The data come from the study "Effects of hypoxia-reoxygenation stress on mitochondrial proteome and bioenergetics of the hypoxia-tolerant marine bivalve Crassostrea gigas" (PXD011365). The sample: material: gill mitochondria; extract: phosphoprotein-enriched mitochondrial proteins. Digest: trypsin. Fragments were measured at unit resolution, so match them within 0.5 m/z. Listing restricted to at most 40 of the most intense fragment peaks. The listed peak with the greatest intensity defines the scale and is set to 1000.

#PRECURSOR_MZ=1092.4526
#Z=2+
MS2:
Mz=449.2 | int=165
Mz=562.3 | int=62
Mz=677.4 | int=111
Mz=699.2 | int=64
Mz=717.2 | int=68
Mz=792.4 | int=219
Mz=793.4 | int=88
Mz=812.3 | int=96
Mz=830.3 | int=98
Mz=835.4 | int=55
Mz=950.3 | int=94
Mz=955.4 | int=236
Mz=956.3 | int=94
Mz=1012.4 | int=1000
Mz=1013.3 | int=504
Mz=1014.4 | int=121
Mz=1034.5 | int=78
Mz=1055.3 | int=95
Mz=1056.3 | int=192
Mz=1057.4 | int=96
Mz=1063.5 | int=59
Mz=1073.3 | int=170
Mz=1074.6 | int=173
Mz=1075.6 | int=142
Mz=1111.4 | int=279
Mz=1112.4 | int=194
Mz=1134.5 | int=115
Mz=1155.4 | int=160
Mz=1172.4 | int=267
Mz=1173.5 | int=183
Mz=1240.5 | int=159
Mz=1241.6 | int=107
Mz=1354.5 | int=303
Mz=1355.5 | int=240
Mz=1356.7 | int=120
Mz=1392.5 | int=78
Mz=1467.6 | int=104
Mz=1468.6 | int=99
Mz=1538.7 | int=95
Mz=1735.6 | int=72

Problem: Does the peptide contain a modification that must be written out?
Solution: Yes. Present: carbamidomethylation on C18.

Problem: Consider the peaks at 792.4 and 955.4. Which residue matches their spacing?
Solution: The interval measures 163.0 and matches tyrosine (Y), residue mass 163.1.

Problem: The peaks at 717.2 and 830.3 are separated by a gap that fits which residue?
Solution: With a residue mass of 113.1, leucine or isoleucine (L/I) matches the gap of 113.1.

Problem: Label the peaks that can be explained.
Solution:
* 1012.4 = y9
* 1013.3 = y9 isotope
* 1354.5 = y12
* 1111.4 = y10
* 1172.4 = b10
* 1355.5 = y12 isotope
* 955.4 = y8
* 792.4 = y7
* 1112.4 = y10 isotope
* 1056.3 = b9-NH3
* 1173.5 = b10 isotope
* 1073.3 = b9
* 449.2 = y4
* 1155.4 = b10-NH3
* 1240.5 = y11
* 1241.6 = y11 isotope
* 1467.6 = y13
* 1468.6 = y13 isotope
* 830.3 = b7
* 812.3 = b7-H2O
* 1057.4 = b9-NH3 isotope
* 1538.7 = y14
* 1055.3 = b9-H2O
* 956.3 = y8 isotope
* 793.4 = y7 isotope
* 1392.5 = b12
* 1735.6 = b15
* 717.2 = b6
* 699.2 = b6-H2O
* 562.3 = y5

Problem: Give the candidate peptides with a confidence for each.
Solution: EEEEEALNEVGYDDIGGC[+57.0215]R (99%)

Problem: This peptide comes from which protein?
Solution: vesicle-fusing ATPase (CGI_10015152, K1PVA1), residues 189 to 207 (not unique: other genes encoding it, 3).

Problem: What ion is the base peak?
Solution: Peak m/z 1012.4 -> y9: the last 9 residues (GYDDIGGCR), charge 1+.